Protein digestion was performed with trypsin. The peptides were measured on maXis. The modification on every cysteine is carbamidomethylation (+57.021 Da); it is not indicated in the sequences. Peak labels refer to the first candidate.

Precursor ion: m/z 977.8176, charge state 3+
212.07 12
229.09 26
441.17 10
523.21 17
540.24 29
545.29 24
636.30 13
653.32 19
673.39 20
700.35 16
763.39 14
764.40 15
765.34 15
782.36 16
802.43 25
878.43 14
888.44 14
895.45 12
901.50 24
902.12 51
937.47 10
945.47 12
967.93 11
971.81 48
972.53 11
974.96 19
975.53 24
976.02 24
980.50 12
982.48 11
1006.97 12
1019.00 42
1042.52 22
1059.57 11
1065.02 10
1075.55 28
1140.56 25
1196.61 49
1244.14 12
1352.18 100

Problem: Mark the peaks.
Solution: b2-NH3 at 212.07, b2 at 229.09, b4 at 441.17, b5-NH3 at 523.21, b5 at 540.24, y6 at 545.29, b6-NH3 at 636.30, b6 at 653.32, y7 at 673.39, y14^2+ at 700.35, y15^2+ at 764.40, b7-NH3 at 765.34, b7 at 782.36, y8 at 802.43, b8-NH3 at 878.43, b8 at 895.45, y9 at 901.50, y18^2+ at 945.47, precursor-H2O^3+ at 971.81, y10 at 972.53, b18-H2O^2+ at 1006.97, y19^2+ at 1019.00, b9 at 1042.52, y11 at 1059.57, y20^2+ at 1075.55, y22^2+ at 1196.61, y25^2+ at 1352.18

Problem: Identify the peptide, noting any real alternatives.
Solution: NNPDVLELFNTM[+15.9949]KPNESAVEKPLAASS (prob. 99%)

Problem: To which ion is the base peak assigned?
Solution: Ion y25^2+ is the peak at m/z 1352.18: the last 25 residues (PDVLELFNTMKPNESAVEKPLAASS), charge 2+.

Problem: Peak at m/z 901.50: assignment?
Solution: That peak, m/z 901.50, is y9: the last 9 residues (VEKPLAASS), charge 1+.

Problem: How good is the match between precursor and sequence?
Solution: Computed m/z 977.8183, giving -0.7 ppm error.